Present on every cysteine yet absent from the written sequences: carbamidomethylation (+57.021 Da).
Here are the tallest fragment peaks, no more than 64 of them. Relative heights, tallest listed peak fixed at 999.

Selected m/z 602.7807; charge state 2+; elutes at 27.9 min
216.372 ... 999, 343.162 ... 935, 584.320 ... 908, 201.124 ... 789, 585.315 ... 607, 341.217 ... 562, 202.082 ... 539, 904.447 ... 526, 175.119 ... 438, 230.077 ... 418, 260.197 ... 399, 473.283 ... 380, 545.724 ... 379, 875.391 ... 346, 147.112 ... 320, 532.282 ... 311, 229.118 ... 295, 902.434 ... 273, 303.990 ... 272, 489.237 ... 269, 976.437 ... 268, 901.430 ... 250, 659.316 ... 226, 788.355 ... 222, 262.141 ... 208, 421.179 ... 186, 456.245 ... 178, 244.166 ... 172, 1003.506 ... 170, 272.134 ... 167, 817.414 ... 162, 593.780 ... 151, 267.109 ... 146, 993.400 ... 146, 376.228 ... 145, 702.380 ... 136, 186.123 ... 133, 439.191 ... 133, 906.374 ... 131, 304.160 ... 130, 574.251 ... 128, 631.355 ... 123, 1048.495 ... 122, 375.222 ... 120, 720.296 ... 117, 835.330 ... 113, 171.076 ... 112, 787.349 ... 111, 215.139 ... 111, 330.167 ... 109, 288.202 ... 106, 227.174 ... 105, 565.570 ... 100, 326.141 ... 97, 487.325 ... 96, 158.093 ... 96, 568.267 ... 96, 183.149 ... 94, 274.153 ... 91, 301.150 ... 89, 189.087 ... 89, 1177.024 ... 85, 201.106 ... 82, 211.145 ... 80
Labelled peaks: {"147.112": "y1", "244.166": "y2", "341.217": "y3", "659.316": "y6", "788.355": "y7", "875.391": "y8", "976.437": "y9", "229.118": "b2", "330.167": "b3", "201.124": "a2"}
Proposed peptide: DLTSESACPPK
Estimated confidence: 0.99
Lower-ranked matches: none in contention
Modifications: only the fixed ones | Elemental formula: C49H81N13O20S | Share of listed intensity explained: 21% | Cleavages seen: 7 of 10 | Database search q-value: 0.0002 | Protein: PDZ domain-containing protein 8 (PDZD8, E1BPC2) | Residues whose order the peaks leave open: D1-L2, S6-C8

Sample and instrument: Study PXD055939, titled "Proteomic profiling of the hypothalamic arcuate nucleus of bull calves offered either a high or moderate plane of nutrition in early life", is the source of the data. Biological source: Bos taurus. Conditions of this sample: material: hypothalamic arcuate nucleus. Enzyme used for proteolysis: trypsin. Fragmentation: HCD; instrument: Q Exactive HF.